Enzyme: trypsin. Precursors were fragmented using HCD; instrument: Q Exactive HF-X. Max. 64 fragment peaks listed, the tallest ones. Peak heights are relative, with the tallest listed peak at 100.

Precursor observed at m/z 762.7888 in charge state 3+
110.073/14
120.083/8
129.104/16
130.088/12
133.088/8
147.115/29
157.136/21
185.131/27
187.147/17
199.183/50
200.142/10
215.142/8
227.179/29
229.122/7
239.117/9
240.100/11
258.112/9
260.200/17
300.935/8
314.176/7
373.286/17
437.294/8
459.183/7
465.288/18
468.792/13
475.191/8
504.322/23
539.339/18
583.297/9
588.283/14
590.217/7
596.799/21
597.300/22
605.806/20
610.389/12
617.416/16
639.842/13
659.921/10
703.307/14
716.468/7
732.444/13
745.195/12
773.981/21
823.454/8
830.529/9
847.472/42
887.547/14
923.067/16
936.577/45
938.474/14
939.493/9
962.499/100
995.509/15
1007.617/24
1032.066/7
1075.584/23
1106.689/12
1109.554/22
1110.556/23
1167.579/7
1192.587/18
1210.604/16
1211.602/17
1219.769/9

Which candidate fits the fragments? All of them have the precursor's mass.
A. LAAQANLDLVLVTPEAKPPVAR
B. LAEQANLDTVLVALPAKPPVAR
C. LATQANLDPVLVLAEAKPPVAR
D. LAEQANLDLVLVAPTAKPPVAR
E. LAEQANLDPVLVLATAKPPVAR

D (LAEQANLDLVLVAPTAKPPVAR). Compare the matched b and y ions: 2 for A, 7 for B, 2 for C, 14 for D and 7 for E.

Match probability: 0.99
Ions assigned:
- 936.577: y_9
- 185.131: b_2
- 1007.617: y_10
- 157.136: a_2
- 773.981: y_15²⁺
- 539.339: y_5
- 923.067: y_18²⁺
- 887.547: y_17²⁺
- 468.792: y_9²⁺
- 610.389: y_12²⁺
- 1106.689: y_11
- 659.921: y_13²⁺
- 1219.769: y_12
- 830.529: y_16²⁺
- 314.176: b_3
- 716.468: y_14²⁺
Apparently also in the isolation window: IITHPNFNGNTLDNDIMLIK [z=3] - y_1 147.115, b_2 227.179, y_2 260.200, y_3 373.286, b_4 465.288, y_5 617.416, y_6 732.444, b_7 823.454